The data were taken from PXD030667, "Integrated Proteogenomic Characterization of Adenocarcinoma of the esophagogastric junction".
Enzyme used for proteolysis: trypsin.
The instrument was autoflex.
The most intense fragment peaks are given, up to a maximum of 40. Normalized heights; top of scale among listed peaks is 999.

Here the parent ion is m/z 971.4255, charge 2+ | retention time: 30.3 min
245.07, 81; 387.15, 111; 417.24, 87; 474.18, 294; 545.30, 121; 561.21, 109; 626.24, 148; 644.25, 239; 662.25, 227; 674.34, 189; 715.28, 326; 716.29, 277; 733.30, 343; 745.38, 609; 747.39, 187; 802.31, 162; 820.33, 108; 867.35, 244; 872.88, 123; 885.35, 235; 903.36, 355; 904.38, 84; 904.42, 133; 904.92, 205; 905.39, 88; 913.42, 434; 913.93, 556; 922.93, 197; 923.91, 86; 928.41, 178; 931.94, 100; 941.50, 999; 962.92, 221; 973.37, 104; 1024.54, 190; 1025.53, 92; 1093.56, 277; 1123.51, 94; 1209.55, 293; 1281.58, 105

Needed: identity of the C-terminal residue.
Arginine, R.

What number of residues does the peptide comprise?
It contains 18 residues.

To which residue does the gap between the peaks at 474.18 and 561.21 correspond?
Gap: 87.03 | Match: serine (S) | Residue mass: 87.03

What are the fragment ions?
{"y8+": 941.50, "y6+": 745.38, "b10-H3PO4+": 903.36, "b8+": 733.30, "b8-H2O+": 715.28, "b5+": 474.18, "y10+": 1209.55, "b7-H2O+": 644.25, "b7+": 662.25, "precursor-NH3++": 962.92, "y9-H3PO4+": 1024.54, "y5+": 674.34, "b9-H2O+": 802.31, "y4+": 545.30, "b4+": 387.15, "b6+": 561.21, "b9+": 820.33, "y3+": 417.24}

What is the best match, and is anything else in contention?
SPSDSSTAST[Phospho]PVAEQIER
Confidence: probable, 95%

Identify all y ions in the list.
y3, y4, y5, y6, y8 and y10.